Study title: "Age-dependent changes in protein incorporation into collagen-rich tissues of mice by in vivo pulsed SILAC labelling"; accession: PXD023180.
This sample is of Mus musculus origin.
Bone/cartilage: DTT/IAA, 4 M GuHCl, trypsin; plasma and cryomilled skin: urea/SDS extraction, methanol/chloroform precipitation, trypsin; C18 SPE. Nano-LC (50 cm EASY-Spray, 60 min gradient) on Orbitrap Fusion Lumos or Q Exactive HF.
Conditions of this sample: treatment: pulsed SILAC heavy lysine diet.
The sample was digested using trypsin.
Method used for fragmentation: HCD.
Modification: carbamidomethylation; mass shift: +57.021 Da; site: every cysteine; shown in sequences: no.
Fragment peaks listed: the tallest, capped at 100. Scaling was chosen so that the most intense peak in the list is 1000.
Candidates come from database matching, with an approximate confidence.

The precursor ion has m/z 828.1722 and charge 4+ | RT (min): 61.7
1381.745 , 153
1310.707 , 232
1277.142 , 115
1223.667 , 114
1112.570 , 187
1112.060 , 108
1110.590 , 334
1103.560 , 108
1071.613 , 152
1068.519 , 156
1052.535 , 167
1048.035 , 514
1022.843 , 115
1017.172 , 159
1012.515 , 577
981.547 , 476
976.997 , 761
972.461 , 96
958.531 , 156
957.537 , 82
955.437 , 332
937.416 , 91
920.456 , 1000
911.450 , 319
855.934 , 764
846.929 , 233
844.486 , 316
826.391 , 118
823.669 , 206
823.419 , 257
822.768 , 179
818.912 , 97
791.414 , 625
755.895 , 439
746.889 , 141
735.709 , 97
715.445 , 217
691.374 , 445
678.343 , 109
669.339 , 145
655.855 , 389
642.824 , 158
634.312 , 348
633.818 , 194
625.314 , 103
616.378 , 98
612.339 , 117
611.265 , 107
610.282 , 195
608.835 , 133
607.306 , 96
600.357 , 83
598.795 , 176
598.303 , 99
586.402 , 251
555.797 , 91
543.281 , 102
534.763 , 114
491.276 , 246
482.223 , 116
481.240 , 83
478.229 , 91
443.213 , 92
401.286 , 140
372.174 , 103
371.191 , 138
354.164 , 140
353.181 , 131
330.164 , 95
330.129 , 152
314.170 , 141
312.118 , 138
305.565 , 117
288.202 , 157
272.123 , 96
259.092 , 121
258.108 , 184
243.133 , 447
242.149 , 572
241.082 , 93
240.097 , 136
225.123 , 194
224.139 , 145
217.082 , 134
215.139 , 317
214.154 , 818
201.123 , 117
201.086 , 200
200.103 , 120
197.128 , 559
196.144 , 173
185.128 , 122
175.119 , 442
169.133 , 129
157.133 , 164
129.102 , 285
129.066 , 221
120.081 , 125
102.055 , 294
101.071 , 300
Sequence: QIDQEKSELQASLEEAEASLEHEEGKILR
Confidence: probable, 90%
Close rivals: none
Formula: C139H229N39O54
Bonds covered: 17 of 28
Protein: Myosin-4 (Myh4, Q5SX39)
Position in protein: 1536-1564
Neutral mass: 3308.660 Da
Residues whose order the peaks leave open: Q1-I2, D3-S12, G25-K26
Peak assignments: [(101.07, "a1+"), (102.06, "immonium E"), (175.12, "y1+"), (200.10, "int QA"), (201.09, "int EA"), (201.12, "int SL"), (214.15, "a2+"), (215.14, "int EL-CO"), (217.08, "int SE"), (224.14, "b2-H2O+"), (225.12, "b2-NH3+"), (240.10, "int QE-H2O"), (241.08, "int EE-H2O"), (242.15, "b2+"), (243.13, "int EL"), (258.11, "int QE"), (259.09, "int EE"), (272.12, "int AEA"), (288.20, "y2+"), (312.12, "int EEA-H2O"), (330.13, "int EEA"), (330.16, "int SEL"), (353.18, "int ELQ-H2O"), (354.16, "int LEE-H2O"), (371.19, "int ELQ"), (372.17, "int LEE"), (401.29, "y3+"), (443.21, "int LEEA"), (491.28, "y8++"), (555.80, "y9++"), (586.40, "y5+"), (612.34, "y10++"), (655.86, "y11++"), (691.37, "y12++"), (715.45, "y6+"), (746.89, "y13-H2O++"), (755.90, "y13++"), (791.41, "y14++"), (823.67, "prec-H2O++++"), (844.49, "y7+"), (846.93, "y15-H2O++"), (855.93, "y15++"), (911.45, "y16-H2O++"), (920.46, "y16++"), (977.00, "y17++"), (981.55, "y8+"), (1110.59, "y9+"), (1223.67, "y10+"), (1310.71, "y11+"), (1381.75, "y12+")]